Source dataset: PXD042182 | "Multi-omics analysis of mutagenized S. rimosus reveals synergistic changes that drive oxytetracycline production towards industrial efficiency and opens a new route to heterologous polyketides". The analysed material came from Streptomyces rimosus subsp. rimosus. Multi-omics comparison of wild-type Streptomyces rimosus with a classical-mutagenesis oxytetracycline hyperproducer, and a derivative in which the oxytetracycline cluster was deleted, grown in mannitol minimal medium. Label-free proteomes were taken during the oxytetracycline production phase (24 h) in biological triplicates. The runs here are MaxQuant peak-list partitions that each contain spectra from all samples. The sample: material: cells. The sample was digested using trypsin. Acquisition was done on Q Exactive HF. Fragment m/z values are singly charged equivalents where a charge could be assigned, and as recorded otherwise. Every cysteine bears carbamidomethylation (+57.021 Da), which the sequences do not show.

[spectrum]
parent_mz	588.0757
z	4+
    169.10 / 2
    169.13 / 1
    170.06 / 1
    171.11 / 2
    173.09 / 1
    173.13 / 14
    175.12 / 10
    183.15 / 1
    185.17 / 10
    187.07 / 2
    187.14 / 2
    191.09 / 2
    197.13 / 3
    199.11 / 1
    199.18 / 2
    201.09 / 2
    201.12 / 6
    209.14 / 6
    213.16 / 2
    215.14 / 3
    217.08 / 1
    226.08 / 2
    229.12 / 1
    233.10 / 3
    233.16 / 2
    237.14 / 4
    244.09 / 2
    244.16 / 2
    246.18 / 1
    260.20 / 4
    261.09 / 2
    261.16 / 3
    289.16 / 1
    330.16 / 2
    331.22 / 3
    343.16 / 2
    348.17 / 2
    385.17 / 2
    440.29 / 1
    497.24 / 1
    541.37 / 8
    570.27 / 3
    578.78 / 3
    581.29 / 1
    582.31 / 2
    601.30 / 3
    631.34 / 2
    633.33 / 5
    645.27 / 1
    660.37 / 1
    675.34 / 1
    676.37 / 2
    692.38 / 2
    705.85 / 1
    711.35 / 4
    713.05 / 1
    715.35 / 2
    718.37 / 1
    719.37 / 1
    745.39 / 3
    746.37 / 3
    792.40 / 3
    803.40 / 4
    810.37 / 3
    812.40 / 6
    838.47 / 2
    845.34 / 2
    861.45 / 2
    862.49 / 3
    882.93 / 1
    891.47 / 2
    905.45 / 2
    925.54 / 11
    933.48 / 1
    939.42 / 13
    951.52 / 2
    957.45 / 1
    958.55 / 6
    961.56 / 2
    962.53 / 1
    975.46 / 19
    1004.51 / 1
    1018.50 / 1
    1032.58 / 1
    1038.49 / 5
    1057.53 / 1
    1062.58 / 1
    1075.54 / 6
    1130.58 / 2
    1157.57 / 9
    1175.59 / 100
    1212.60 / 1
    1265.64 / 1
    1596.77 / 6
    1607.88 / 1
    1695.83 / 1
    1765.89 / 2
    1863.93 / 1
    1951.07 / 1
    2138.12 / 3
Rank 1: LVGETGGKDFIVAHPTADPAILK (confidence 90%)
Error: -0.1 ppm; Bond coverage: 8 of 22; Species: Streptomyces rimosus; Measured neutral mass: 2348.274 Da; Order taken from the database: L1-V2, G3-E4, T5-K8, D9-F10, I11-H14, P15-D18, P19-A20, L22-K23
Peak identities:
- 925.54: y9
- 185.17: a2
- 541.37: y5
- 260.20: y2
- 187.14: y3++
- 213.16: b2
- 1004.51: b10
- 1951.07: y19
- 1607.88: y15
- 713.05: y21+++